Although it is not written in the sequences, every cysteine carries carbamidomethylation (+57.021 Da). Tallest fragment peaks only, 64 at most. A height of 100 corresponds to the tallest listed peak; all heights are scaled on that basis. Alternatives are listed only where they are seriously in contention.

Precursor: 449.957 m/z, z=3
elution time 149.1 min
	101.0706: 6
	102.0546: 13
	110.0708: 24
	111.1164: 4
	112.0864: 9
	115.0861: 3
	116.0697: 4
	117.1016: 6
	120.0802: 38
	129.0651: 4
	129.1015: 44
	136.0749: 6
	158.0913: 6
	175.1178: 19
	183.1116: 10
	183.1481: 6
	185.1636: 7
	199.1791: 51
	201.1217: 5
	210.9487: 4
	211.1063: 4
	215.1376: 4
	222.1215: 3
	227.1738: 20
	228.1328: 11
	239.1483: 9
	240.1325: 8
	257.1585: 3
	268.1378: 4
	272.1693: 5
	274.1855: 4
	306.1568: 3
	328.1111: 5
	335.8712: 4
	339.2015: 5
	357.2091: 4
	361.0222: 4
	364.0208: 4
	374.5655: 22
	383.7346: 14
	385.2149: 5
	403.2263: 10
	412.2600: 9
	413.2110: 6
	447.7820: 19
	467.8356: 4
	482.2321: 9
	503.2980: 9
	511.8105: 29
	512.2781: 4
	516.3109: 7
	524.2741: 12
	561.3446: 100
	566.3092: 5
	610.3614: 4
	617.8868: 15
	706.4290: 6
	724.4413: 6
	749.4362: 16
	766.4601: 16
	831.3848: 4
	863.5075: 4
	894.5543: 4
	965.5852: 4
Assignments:
  175.12 y1 +R
  272.17 y2 +P
  766.46 y6
  383.73 y6^2
  894.55 y7 +K
  447.78 y7^2
  511.81 y8^2 +Q
  561.34 y9^2 +V
  374.57 y9^3
  617.89 y10^2 +I
  412.26 y10^3
  227.17 b2 +LI
  158.09 y1-NH3
  749.44 y6-NH3
  503.30 y8-NH3^2
  199.18 a2
  228.13 int VQ
  257.16 int QK
  339.20 int PIQ
  101.07 imm(Q)
  112.09 imm(R-NH3)
Leading candidate: LIVQKPIQRPR, 0.99
PTMs: none
Bonds covered: 7 of 10
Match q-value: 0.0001
Neutral mass: 1346.849 Da
Residues the ladder does not order: P6-R9

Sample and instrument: The sample originates from Brugia malayi. Proteins were cut into peptides with trypsin. Mass spectrometer used: Q Exactive.